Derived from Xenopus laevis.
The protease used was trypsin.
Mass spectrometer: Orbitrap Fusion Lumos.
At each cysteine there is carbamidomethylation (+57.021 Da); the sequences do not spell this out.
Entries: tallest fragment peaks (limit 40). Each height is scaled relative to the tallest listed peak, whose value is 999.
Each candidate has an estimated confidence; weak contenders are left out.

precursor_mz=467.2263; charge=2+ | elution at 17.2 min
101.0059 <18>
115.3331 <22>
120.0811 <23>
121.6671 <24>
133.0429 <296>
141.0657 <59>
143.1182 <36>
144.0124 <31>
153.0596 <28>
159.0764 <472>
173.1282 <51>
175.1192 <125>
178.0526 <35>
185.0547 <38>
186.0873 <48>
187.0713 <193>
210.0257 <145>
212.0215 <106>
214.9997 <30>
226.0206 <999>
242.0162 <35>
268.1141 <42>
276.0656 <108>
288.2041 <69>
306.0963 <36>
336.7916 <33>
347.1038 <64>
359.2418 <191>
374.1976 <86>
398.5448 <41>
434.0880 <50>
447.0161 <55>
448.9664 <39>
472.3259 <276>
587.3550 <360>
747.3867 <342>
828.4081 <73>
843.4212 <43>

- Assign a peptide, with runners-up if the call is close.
  DACDLALR [confident, 99%]

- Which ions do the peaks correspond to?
    159.08 a2
  587.36 y5
  747.39 y6
  133.04 immonium C(cam)
  472.33 y4
  187.07 b2
  359.24 y3
  175.12 y1
  276.07 internal CD
  374.20 y6²⁺
  288.20 y2
  347.10 b3

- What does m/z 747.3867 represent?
  Peak m/z 747.3867 -> y6: the last 6 residues (CDLALR), charge 1+.

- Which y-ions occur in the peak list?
  y1, y2, y3, y4, y5 and y6.